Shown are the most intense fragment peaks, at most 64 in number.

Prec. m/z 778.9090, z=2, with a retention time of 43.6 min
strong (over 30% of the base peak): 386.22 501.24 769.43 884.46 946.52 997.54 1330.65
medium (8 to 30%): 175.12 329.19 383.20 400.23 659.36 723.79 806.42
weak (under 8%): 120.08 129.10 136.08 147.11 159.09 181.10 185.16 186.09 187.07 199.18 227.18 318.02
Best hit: IIDSMIDAGLQPGAR, 90%
PTMs: none
Elemental formula: C66H113N19O22S
Calculated mass: 1555.8028 Da
Precursor error: +0.4 ppm
Cleavages seen: 6 of 14
Organism: Chlamydomonas reinhardtii
Stretches of unproven order: D3-M5, A8-Q11, P12-A14
Peaks accounted for:
y1: 175.12
int(DA): 187.07
a2: 199.18
b2: 227.18
y4-NH3: 383.20
y4: 400.23
y8: 769.43
y9: 884.46
y10: 997.54
y13: 1330.65

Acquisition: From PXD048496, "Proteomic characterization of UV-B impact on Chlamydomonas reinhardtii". Material from Chlamydomonas reinhardtii was analysed. The sample: material: cells, membrane-enriched pellet; treatment: UV-B; time: 16 h; medium: High Salt Medium. The sample was digested using trypsin. MS used: Q Exactive HF.